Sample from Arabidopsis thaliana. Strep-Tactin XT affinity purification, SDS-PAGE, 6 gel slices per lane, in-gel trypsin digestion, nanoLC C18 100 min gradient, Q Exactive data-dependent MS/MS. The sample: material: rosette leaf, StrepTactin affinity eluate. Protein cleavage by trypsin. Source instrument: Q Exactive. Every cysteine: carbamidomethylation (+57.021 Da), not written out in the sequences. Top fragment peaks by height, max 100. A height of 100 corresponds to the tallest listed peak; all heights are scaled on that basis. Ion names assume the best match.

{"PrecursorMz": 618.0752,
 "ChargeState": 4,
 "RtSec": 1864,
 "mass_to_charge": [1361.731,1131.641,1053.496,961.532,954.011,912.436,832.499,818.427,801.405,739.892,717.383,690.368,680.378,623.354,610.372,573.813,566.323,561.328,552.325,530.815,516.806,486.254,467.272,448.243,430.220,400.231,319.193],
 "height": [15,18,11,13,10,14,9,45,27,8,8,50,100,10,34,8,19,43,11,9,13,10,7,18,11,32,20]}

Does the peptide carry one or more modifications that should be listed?
Nope.

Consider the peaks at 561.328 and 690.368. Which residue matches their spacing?
The gap amounts to 129.040; the matching residue is glutamate (E) at residue mass 129.043.

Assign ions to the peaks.
m/z 319.193: y3+ +TAK
m/z 448.243: y4+ +E
m/z 561.328: y5+ +L
m/z 690.368: y6+ +E
m/z 818.427: y7+ +Q
m/z 486.254: b4+
m/z 961.532: b8+
m/z 530.815: b9++ +V
m/z 1131.641: b10+ +A
m/z 566.323: b10++
m/z 680.378: b12++ +LD
m/z 801.405: y7-NH3+

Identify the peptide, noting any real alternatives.
- DIKEKLAYVALDYEQELETAK, confident, 99%

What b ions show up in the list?
b4, b8, b9, b10 and b12.

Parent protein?
Actin-7 (ACT7, P53492), residues 213 to 233.